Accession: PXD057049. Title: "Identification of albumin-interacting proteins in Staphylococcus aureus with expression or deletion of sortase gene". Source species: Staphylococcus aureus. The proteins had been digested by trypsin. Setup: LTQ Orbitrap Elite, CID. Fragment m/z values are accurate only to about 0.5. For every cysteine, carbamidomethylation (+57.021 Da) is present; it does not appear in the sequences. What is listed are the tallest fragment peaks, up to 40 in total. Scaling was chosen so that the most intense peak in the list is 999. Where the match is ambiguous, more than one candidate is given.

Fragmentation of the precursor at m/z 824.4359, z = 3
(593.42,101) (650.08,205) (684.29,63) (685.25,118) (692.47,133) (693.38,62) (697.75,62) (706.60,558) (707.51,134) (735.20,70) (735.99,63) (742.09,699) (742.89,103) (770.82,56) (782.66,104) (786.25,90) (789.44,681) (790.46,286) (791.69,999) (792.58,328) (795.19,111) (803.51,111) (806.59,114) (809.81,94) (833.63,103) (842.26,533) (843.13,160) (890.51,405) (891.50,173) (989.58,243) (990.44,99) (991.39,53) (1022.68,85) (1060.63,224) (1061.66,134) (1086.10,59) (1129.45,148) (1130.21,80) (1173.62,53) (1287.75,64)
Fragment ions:
692.47 → y(6)
789.44 → y(7)
890.51 → y(8)
989.58 → y(9)
1060.63 → y(10)
1173.62 → y(11)
1129.45 → y(20)++
593.42 → b(5)
650.08 → b(11)++
706.60 → b(12)++
742.09 → b(13)++
791.69 → b(14)++
842.26 → b(15)++
782.66 → b(14)-H2O++
693.38 → y(6) 13C
790.46 → y(7) 13C
891.50 → y(8) 13C
990.44 → y(9) 13C
1061.66 → y(10) 13C
Candidates:
1. TISKYRPHSDIIAVTPSEETAR [0.90]
Modifications: none
Chemical formula: C107H175N31O36
Calculated monoisotopic mass: 2470.2816 Da
Neutral mass: 2470.286 Da
Order not fixed by the main ion series: T1-I2, S3-Y5, R6-I11, S17-R22